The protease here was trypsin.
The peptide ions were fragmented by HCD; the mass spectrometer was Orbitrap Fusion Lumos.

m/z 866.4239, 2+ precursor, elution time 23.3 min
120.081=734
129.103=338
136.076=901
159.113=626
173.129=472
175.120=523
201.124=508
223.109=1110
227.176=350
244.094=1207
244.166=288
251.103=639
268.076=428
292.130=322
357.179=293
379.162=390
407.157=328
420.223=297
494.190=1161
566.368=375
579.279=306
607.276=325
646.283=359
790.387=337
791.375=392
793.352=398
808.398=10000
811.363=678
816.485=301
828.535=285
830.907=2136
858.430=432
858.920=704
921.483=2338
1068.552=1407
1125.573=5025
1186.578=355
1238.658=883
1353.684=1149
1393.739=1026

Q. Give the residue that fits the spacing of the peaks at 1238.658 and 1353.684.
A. The match is aspartate (D): gap 115.026, residue mass 115.027.

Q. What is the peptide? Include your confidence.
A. SYQDLGFIPSGFSASR
ID confidence: secure, 99%

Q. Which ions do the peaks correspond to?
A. {"y8": 808.398, "y11": 1125.573, "y9": 921.483, "y10": 1068.552, "internal-QD": 244.094, "b4": 494.190, "y13": 1353.684, "a2": 223.109, "immonium Y": 136.076, "y12": 1238.658, "immonium F": 120.081, "b7": 811.363, "b2": 251.103, "y1": 175.120, "b7-H2O": 793.352, "y8-NH3": 791.375, "b3": 379.162, "b6-H2O": 646.283, "y8-H2O": 790.387, "internal-YQD": 407.157, "b5": 607.276, "internal-YQ": 292.130, "a5": 579.279, "y4": 420.223, "internal-QDL": 357.179}

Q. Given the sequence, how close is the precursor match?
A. The calculated value is m/z 866.4205, and the resulting error is +4.0 ppm.